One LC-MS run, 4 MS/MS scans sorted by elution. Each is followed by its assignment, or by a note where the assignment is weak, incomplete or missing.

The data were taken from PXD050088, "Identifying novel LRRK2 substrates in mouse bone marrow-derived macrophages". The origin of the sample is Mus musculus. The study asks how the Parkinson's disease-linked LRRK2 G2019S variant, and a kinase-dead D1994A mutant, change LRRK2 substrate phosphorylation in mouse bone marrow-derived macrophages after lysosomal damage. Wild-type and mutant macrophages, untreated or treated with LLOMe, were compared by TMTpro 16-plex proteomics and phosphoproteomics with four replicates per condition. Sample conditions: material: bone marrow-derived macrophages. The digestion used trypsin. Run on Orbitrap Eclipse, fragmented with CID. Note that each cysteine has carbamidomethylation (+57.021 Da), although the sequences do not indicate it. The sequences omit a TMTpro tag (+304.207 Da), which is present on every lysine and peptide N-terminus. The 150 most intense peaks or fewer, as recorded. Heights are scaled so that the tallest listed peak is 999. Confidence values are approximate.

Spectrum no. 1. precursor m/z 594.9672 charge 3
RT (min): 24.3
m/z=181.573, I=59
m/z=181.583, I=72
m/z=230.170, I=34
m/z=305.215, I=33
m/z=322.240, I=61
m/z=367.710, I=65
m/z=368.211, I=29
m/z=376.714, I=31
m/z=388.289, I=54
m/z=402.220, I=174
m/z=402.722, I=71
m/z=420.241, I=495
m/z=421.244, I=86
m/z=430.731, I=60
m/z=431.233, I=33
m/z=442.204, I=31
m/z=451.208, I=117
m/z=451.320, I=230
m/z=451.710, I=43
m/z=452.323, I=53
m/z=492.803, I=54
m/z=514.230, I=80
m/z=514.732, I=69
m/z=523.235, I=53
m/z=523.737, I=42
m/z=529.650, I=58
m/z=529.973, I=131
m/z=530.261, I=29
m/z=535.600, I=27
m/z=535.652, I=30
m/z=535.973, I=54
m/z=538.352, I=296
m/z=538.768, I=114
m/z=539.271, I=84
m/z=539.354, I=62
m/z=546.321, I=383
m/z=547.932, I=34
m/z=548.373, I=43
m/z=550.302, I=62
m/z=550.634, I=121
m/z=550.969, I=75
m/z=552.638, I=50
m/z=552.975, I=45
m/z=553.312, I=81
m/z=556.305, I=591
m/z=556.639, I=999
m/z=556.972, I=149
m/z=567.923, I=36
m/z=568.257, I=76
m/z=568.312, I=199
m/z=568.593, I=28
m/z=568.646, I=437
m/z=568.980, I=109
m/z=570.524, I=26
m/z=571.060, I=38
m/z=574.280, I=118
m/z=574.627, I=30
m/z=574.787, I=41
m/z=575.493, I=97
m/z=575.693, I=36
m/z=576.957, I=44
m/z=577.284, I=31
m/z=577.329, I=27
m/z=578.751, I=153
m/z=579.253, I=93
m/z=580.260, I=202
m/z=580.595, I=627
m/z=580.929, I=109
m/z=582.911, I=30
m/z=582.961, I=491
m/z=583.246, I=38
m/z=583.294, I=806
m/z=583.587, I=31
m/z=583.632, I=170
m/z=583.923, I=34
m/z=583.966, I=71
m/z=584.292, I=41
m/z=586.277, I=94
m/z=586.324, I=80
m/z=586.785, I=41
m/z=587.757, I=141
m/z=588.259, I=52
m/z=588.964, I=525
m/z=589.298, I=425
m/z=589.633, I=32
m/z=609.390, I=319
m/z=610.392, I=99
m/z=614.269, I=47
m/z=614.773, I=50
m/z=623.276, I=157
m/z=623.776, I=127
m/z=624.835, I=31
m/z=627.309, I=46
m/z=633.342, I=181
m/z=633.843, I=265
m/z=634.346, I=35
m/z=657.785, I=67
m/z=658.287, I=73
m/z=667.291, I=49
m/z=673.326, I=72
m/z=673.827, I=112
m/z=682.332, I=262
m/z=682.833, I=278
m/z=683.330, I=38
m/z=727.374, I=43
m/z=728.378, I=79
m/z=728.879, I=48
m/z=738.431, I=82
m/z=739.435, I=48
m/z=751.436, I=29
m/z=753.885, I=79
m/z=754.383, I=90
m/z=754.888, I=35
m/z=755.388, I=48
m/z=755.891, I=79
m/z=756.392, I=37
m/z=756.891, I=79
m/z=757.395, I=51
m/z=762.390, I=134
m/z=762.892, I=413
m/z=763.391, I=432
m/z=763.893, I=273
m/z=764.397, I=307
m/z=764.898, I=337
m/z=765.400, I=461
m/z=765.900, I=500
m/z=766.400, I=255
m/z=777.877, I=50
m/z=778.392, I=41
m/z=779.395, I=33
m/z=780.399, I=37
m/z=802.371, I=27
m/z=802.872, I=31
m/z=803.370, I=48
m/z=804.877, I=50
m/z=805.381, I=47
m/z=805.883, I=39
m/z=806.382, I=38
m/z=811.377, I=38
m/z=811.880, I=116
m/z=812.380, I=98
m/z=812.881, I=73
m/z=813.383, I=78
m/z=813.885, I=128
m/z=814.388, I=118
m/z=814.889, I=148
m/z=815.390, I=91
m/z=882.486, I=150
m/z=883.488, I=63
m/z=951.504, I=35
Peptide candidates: {"DGTRS[+79.9663]GSEASK": 0.90, "DGT[+79.9663]RSGSEASK": 0.10}
Cleavages seen: 7 of 10 | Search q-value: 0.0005 | Protein's organism: Mus musculus
Peak assignments (best match): 305.215 [tag ion] | 367.710 [b4^2] | 368.211 [b4^2 iso1] | 402.220 [b5-H3PO4^2] | 402.722 [b5-H3PO4^2 iso1] | 420.241 [b1] | 421.244 [b1 iso1] | 430.731 [b6-H3PO4^2] | 431.233 [b6-H3PO4^2 iso1] | 442.204 [b5-H2O^2] | 451.208 [b5^2] | 451.320 [y1] | 451.710 [b5^2 iso1] | 452.323 [y1 iso1] | 514.230 [b7-H2O^2] | 514.732 [b7-H2O^2 iso1] | 523.235 [b7^2] | 523.737 [b7^2 iso1] | 538.352 [y2] | 538.768 [b8-H3PO4^2] | 539.271 [b8-H3PO4^2 iso1] | 539.354 [y2 iso1] | 578.751 [b8-H2O^2] | 579.253 [b8-H2O^2 iso1] | 587.757 [b8^2] | 588.259 [b8^2 iso1] | 588.964 [prec-H2O^3] | 589.298 [prec-H2O^3 iso1] | 589.633 [prec-H2O^3 iso2] | 609.390 [y3] | 610.392 [y3 iso1] | 614.269 [b9-H2O^2] | 614.773 [b9-H2O^2 iso1] | 623.276 [b9^2] | 623.776 [b9^2 iso1] | 633.342 [y10-H3PO4^2] | 633.843 [y10-H3PO4^2 iso1] | 634.346 [y10-H3PO4^2 iso2] | 657.785 [b10-H2O^2] | 658.287 [b10-H2O^2 iso1] | 673.326 [y10-H2O^2] | 673.827 [y10-H2O^2 iso1] | 682.332 [y10^2] | 682.833 [y10^2 iso1] | 683.330 [y10^2 iso2] | 738.431 [y4] | 739.435 [y4 iso1] | 882.486 [y6] | 883.488 [y6 iso1] | 951.504 [y7-H3PO4]

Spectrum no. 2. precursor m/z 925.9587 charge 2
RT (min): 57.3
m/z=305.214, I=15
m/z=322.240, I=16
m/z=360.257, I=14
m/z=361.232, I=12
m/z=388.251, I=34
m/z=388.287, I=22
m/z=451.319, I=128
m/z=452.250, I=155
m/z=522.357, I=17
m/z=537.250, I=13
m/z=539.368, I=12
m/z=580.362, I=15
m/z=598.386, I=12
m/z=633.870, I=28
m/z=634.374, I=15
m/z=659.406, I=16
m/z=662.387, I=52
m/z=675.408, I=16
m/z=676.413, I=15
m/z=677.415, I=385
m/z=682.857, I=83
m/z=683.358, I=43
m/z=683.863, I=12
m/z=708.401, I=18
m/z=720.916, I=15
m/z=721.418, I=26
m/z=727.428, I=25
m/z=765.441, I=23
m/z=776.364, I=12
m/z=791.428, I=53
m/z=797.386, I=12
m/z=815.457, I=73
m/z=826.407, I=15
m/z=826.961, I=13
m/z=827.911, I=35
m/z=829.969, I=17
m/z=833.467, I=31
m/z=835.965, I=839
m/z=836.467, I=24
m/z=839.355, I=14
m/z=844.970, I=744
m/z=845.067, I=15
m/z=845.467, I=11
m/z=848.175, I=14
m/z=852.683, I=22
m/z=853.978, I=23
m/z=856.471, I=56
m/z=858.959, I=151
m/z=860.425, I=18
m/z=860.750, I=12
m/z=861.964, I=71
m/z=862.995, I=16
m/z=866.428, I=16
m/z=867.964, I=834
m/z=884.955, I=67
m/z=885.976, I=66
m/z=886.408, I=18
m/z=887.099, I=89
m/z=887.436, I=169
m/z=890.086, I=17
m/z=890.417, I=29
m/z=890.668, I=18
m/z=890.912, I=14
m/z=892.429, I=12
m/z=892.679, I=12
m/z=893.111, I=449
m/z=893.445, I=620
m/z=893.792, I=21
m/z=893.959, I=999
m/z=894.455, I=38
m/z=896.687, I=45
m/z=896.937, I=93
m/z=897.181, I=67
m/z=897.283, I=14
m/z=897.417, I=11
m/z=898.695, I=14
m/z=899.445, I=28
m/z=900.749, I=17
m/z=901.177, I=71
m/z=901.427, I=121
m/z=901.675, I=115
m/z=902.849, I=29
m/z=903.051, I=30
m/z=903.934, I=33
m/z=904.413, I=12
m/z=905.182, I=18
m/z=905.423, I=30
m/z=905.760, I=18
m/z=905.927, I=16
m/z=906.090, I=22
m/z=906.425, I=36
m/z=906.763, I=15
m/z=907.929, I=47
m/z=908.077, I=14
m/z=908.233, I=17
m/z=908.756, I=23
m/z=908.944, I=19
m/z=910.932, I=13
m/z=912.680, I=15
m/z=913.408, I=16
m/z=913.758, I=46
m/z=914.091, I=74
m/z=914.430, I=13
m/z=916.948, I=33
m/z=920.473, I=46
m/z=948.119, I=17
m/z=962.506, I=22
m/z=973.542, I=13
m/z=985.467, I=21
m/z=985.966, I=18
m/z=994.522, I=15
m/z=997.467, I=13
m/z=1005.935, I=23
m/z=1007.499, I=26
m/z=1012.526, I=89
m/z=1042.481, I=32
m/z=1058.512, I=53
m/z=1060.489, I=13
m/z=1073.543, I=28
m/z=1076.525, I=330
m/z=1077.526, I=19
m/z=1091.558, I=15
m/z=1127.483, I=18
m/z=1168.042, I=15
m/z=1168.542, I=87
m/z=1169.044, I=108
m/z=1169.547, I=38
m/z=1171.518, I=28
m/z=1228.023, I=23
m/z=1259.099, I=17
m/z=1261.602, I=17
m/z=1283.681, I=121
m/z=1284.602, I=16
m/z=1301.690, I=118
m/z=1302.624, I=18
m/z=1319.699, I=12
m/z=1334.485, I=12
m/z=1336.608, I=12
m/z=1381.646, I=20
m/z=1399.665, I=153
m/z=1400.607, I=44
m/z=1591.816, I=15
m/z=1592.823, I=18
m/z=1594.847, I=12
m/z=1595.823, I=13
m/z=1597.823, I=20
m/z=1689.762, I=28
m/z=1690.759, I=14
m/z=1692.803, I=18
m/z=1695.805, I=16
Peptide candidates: {"M[+15.9949]PIEESS[+79.9663]PEK": 0.98}
Cleavages seen: 9 of 9 | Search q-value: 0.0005 | Protein's organism: Mus musculus
Peak assignments: 305.214 [tag ion] | 451.319 [y1] | 452.250 [b1] | 580.362 [y2] | 598.386 [b3-CH4SO] | 659.406 [y3-H2O] | 662.387 [b3] | 677.415 [y3] | 727.428 [b4-CH4SO] | 791.428 [b4] | 826.407 [y4-H2O] | 833.467 [y5-H3PO4] | 856.471 [b5-CH4SO] | 893.959 [prec-CH4SO^2] | 894.455 [prec-CH4SO^2 iso1] | 916.948 [prec-H2O^2] | 920.473 [b5] | 962.506 [y6-H3PO4] | 1007.499 [b6] | 1042.481 [y6-H2O] | 1060.489 [y6] | 1076.525 [b7-H3PO4] | 1077.526 [b7-H3PO4 iso1] | 1091.558 [y7-H3PO4] | 1171.518 [y7-H2O] | 1284.602 [y8-H2O] | 1301.690 [y9-H3PO4] | 1302.624 [y8] | 1381.646 [y9-H2O] | 1399.665 [y9] | 1400.607 [b9]

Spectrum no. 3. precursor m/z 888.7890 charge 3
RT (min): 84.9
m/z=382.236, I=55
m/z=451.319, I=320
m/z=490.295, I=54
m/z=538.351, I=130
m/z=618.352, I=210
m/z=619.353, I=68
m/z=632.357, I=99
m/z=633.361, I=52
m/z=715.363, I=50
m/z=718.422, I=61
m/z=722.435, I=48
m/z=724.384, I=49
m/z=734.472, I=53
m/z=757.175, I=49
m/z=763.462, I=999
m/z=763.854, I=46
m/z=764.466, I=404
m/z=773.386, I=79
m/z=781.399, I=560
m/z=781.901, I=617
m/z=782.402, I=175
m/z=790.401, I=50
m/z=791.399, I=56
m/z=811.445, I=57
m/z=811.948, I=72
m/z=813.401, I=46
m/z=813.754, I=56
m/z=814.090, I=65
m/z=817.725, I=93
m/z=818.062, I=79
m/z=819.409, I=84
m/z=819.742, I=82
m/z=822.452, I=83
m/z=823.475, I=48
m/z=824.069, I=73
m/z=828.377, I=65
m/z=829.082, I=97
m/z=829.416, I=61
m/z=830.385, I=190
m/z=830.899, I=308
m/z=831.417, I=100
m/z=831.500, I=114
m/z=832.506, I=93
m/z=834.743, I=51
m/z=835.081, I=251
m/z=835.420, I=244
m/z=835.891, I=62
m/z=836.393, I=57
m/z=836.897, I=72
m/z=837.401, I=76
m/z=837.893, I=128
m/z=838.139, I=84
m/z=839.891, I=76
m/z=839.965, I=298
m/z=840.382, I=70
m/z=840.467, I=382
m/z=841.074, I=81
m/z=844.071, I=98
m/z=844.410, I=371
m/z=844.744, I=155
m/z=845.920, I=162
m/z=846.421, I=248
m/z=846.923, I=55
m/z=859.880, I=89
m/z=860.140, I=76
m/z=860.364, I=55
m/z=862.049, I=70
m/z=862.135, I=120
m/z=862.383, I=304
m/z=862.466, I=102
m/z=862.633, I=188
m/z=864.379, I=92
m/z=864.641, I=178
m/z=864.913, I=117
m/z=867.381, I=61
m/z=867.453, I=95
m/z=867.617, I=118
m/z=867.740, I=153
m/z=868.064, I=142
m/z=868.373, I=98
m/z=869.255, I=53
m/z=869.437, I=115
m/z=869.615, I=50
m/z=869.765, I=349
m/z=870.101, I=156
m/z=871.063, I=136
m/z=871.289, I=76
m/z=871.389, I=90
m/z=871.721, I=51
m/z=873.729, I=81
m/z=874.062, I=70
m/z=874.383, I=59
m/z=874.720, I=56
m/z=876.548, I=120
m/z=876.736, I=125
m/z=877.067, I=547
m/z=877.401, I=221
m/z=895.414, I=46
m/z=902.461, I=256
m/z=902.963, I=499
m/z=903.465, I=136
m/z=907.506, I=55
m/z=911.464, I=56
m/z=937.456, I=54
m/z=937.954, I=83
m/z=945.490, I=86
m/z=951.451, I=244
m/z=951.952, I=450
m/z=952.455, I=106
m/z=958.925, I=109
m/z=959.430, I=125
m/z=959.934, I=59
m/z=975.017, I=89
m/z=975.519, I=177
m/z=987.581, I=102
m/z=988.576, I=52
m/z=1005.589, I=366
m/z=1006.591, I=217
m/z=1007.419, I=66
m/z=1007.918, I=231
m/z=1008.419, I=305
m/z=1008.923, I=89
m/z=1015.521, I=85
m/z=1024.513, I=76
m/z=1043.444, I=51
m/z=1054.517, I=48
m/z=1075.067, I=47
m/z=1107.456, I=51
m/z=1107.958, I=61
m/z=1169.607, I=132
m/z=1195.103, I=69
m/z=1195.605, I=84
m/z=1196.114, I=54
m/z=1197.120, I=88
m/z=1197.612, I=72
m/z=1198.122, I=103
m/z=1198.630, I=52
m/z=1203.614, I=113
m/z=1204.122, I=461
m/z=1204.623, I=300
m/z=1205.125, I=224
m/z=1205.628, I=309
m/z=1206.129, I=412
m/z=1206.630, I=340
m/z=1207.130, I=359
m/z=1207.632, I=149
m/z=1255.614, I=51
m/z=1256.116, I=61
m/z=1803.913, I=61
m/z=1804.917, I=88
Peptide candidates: {"NAQPTES[+79.9663]RIYDEIPQSK": 0.95, "NAQPT[+79.9663]ESRIYDEIPQSK": 0.05}
Cleavages seen: 8 of 16 | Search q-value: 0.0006 | Protein's organism: Mus musculus
Peak assignments (best match): 382.236 [y4^2] | 451.319 [y1] | 490.295 [b2] | 538.351 [y2] | 618.352 [b3] | 619.353 [b3 iso1] | 763.462 [y4] | 764.466 [y4 iso1] | 781.399 [b11-H3PO4^2] | 781.901 [b11-H3PO4^2 iso1] | 782.402 [b11-H3PO4^2 iso2] | 811.445 [y11-H3PO4^2] | 811.948 [y11-H3PO4^2 iso1] | 830.385 [b11^2] | 845.920 [b12-H3PO4^2] | 846.421 [b12-H3PO4^2 iso1] | 846.923 [b12-H3PO4^2 iso2] | 876.548 [y5] | 902.461 [b13-H3PO4^2] | 902.963 [b13-H3PO4^2 iso1] | 903.465 [b13-H3PO4^2 iso2] | 945.490 [b6] | 951.451 [b13^2] | 951.952 [b13^2 iso1] | 952.455 [b13^2 iso2] | 975.017 [y14-H3PO4^2] | 975.519 [y14-H3PO4^2 iso1] | 987.581 [y6-H2O] | 988.576 [y6-H2O iso1] | 1005.589 [y6] | 1006.591 [y6 iso1] | 1803.913 [b13-H3PO4] | 1804.917 [b13-H3PO4 iso1]

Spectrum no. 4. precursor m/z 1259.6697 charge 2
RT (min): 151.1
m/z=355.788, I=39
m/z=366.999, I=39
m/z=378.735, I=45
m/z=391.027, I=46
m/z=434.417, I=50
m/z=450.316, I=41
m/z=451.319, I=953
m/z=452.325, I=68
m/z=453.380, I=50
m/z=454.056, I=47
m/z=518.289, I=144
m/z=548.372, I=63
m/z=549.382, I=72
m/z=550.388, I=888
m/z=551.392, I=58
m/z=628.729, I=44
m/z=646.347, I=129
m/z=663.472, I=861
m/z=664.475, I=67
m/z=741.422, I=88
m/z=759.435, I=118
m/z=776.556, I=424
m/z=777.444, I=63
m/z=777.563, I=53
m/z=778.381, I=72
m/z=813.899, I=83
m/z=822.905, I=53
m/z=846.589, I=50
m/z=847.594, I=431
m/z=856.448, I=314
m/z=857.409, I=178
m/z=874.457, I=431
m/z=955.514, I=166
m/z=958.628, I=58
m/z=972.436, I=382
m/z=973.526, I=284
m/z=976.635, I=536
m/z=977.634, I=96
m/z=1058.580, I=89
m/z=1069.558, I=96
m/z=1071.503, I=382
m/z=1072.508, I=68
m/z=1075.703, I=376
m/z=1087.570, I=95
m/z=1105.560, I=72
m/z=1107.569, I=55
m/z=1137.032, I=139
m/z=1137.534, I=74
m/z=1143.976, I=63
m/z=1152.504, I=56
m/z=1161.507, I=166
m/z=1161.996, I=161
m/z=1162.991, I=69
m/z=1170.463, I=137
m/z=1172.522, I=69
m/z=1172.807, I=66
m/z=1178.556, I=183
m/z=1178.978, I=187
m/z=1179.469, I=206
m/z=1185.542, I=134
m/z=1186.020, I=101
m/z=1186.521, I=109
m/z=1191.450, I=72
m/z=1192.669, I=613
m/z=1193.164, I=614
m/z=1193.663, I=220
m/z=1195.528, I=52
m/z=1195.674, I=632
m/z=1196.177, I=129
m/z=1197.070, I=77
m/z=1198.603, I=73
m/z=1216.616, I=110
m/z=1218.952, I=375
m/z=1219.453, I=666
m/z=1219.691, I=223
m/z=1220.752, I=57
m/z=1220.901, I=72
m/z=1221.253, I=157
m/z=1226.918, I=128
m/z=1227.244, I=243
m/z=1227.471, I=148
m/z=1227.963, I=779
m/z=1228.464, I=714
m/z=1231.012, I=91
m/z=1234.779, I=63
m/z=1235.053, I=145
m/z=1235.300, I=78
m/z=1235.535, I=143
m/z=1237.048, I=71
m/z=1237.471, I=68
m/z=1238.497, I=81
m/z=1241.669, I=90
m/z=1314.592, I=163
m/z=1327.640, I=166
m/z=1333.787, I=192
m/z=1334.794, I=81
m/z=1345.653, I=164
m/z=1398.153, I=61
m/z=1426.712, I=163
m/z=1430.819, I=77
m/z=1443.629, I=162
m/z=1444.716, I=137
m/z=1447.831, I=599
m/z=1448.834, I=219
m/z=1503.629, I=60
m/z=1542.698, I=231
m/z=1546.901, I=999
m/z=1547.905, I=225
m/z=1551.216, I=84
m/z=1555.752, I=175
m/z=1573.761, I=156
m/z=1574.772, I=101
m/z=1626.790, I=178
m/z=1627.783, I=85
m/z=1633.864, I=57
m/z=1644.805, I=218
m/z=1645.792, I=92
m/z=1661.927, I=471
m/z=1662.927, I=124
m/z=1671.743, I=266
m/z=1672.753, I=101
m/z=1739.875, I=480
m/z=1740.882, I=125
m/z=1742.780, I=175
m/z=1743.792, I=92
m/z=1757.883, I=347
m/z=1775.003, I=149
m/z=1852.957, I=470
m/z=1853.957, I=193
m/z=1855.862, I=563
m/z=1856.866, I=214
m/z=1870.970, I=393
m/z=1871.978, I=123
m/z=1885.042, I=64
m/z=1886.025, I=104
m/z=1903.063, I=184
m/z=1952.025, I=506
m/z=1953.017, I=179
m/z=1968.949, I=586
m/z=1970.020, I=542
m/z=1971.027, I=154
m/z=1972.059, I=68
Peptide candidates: {"GSS[+79.9663]QLDVNEEVEALIVK": 0.75, "GS[+79.9663]SQLDVNEEVEALIVK": 0.25}
Protein's organism: Mus musculus
Peak assignments (best match): 451.319 [y1] | 452.325 [y1 iso1] | 518.289 [b3-H3PO4] | 550.388 [y2] | 551.392 [y2 iso1] | 646.347 [b4-H3PO4] | 663.472 [y3] | 664.475 [y3 iso1] | 759.435 [b5-H3PO4] | 776.556 [y4] | 777.563 [y4 iso1] | 847.594 [y5] | 857.409 [b5] | 874.457 [b6-H3PO4] | 958.628 [y6-H2O] | 972.436 [b6] | 973.526 [b7-H3PO4] | 976.635 [y6] | 977.634 [y6 iso1] | 1071.503 [b7] | 1072.508 [b7 iso1] | 1075.703 [y7] | 1087.570 [b8-H3PO4] | 1185.542 [b8] | 1216.616 [b9-H3PO4] | 1314.592 [b9] | 1333.787 [y9] | 1334.794 [y9 iso1] | 1345.653 [b10-H3PO4] | 1443.629 [b10] | 1444.716 [b11-H3PO4] | 1447.831 [y10] | 1448.834 [y10 iso1] | 1542.698 [b11] | 1546.901 [y11] | 1547.905 [y11 iso1] | 1573.761 [b12-H3PO4] | 1574.772 [b12-H3PO4 iso1] | 1644.805 [b13-H3PO4] | 1661.927 [y12] | 1662.927 [y12 iso1] | 1671.743 [b12] | 1672.753 [b12 iso1] | 1742.780 [b13] | 1743.792 [b13 iso1] | 1757.883 [b14-H3PO4] | 1775.003 [y13] | 1855.862 [b14] | 1856.866 [b14 iso1] | 1870.970 [b15-H3PO4] | 1871.978 [b15-H3PO4 iso1] | 1885.042 [y14-H2O] | 1903.063 [y14] | 1968.949 [b15]